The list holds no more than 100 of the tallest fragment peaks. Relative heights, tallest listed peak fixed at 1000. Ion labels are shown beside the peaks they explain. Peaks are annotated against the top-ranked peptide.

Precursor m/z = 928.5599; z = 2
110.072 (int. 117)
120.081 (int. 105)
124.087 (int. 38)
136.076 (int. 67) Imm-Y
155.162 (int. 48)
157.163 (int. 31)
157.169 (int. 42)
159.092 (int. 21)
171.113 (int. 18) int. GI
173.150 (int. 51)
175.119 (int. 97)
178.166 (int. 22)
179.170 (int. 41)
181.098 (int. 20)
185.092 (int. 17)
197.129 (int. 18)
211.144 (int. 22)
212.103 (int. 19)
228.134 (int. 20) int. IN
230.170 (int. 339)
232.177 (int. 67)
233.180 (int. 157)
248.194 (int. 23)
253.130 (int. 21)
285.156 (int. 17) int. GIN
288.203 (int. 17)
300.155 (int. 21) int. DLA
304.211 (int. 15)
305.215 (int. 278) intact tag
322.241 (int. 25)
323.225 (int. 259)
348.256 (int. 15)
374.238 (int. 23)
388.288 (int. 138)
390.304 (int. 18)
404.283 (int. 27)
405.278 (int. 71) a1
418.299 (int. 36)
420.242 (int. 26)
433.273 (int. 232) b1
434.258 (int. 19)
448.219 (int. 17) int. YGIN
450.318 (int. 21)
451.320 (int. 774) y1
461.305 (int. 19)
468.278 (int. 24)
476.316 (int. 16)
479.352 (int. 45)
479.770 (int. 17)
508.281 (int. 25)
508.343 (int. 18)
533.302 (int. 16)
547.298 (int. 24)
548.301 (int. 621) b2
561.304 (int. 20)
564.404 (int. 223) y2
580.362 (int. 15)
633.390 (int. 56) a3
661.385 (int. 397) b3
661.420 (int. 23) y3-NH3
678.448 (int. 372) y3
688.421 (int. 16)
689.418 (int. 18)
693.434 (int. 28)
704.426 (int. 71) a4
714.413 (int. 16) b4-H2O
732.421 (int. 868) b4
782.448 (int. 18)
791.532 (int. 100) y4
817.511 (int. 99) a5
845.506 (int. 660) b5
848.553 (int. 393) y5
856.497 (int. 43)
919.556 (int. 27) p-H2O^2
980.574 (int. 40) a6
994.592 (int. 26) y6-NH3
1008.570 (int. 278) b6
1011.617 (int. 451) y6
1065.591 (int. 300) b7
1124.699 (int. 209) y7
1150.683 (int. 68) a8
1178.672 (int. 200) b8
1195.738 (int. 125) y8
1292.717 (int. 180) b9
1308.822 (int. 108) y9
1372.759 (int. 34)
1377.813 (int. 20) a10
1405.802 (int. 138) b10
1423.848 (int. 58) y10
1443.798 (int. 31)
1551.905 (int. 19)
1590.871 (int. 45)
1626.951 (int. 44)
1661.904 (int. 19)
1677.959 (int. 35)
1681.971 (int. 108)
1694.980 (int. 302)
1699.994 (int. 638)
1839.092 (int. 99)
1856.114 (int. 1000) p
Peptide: [TMTpro]-QDLAIYGINIK[TMTpro]
Match probability: 0.99
Lower-ranked matches: none
Modifications: a TMTpro tag on the N-terminus and a TMTpro tag on K11; Elemental formula: C73[13C]14H144N16[15N]4O23; Theoretical neutral mass: 1855.1064 Da; Precursor error: -0.6 ppm; Matched intensity: 70%; Species: Python bivittatus; Measured neutral mass: 1855.105 Da

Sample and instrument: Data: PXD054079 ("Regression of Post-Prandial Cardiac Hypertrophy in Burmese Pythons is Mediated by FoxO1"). Organism of origin: Python bivittatus. Recorded for this sample: material: heart ventricle tissue; mixed: pooled feeding timepoints (TMT multiplex). Enzymatic digestion was performed using trypsin. Mass spectrometer used: Q Exactive HF-X. Fragment peaks have been charge-reduced to 1+ wherever their charge could be determined.